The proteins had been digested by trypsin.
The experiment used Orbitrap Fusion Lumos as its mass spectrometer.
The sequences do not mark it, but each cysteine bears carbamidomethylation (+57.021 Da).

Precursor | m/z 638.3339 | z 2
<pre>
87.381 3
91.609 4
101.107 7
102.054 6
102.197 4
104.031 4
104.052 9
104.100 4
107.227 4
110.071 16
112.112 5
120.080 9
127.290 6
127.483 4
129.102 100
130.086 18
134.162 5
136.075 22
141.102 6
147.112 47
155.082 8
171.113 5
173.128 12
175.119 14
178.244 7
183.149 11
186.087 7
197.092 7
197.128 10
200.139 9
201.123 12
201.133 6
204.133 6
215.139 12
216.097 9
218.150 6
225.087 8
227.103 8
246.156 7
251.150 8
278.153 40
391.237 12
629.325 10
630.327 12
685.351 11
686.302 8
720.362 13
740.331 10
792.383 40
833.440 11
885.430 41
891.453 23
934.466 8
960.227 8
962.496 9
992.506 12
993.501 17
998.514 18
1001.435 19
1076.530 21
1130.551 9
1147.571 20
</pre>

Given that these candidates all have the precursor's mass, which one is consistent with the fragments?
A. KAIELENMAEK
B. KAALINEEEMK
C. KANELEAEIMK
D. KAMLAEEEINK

C, namely KANELEAEIMK. Matched b and y ions by option: 4 for A, 6 for B, 12 for C and 4 for D.

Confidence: 0.99
Matched peaks: 101.11: a1 | 102.05: imm. E | 104.05: imm. M | 129.10: y1-H2O | 130.09: y1-NH3 | 147.11: y1 | 200.14: b2 | 278.15: y2 | 391.24: y3 | 629.33: p-H2O++ | 685.35: b6 | 720.36: y6 | 833.44: y7 | 885.43: b8 | 962.50: y8 | 998.51: b9 | 1076.53: y9 | 1130.55: y10-NH3 | 1147.57: y10